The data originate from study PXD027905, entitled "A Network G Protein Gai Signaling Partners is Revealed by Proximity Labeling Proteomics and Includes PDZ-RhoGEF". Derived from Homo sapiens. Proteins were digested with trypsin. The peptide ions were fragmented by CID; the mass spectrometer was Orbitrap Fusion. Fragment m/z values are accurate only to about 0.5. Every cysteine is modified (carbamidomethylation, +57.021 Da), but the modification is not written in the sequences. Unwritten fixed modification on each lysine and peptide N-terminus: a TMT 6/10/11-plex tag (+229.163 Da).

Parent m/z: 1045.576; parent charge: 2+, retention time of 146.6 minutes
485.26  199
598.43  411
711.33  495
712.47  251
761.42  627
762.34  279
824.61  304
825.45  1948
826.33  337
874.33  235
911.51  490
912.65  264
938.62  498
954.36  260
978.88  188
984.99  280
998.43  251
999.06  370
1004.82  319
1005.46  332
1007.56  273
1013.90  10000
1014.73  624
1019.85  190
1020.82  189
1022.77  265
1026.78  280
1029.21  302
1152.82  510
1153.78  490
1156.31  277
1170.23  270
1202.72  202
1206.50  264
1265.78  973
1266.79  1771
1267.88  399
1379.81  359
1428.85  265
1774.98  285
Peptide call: SPALLLSQLLPYM[Oxidation]ENR
P(correct): 90%
Other contenders: none close
Modified residues: oxidation on M13
Intensity explained: 33%
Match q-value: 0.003
Source protein: Dehydrogenase/reductase SDR family member 2, mitochondrial (DHRS2, Q13268)
Species: Homo sapiens
Observed mass: 2089.137 Da
Residues whose order the peaks leave open: S1-A3, Q8-L9, P11-R16
Annotation:
b(3)	485.26
b(4)	598.43
b(6)	824.61
y(6)	825.45
y(6) isotope	826.33
b(7)	911.51
b(7) isotope	912.65
y(7)	938.62
b(8)-NH3	1022.77
b(9)	1152.82
b(10)	1265.78
y(10)	1266.79
y(10) isotope	1267.88
y(11)	1379.81